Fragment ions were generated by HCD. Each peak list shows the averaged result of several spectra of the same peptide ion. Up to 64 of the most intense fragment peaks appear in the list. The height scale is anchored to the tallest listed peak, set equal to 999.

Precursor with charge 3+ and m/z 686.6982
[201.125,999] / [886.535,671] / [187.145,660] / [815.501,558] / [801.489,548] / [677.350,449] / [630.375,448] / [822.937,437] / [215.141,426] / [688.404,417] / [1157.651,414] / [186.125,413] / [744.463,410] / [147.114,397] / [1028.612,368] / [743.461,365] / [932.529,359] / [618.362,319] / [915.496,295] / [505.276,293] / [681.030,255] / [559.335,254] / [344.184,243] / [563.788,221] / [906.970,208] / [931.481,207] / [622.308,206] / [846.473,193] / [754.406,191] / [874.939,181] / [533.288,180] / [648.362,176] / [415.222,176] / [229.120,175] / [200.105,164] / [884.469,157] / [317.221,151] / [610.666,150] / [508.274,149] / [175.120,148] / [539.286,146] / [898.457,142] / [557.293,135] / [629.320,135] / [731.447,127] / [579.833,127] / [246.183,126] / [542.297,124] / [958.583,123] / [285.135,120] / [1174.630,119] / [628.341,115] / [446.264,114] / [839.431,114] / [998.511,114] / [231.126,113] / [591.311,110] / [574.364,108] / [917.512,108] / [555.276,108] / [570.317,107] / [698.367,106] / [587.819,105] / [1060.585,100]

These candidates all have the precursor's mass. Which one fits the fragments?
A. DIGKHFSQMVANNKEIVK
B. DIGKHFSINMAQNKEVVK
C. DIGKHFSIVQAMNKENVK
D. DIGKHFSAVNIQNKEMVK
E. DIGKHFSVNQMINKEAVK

E, sequence DIGKHFSVNQMINKEAVK.

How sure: almost certain, 99%
Peak annotations:
- y1+, 147.114
- y2+, 246.183
- y3+, 317.221
- y4+, 446.264
- y5+, 574.364
- y6+, 688.404
- y7+, 801.489
- y8+, 932.529
- y9+, 1060.585
- y10+, 1174.630
- y10++, 587.819
- y13++, 754.406
- y14++, 822.937
- y16++, 915.496
- y16+++, 610.666
- y17+++, 648.362
- b2+, 229.120
- b6+, 698.367
- b8+, 884.469
- b9+, 998.511
- b10++, 563.788
- b16++, 906.970
- b5-H2O+, 533.288
- b10-NH3++, 555.276
- b16-NH3++, 898.457
- a2+, 201.125
- p-NH3+++, 681.030
- internal GK, 186.125
- internal HF, 285.135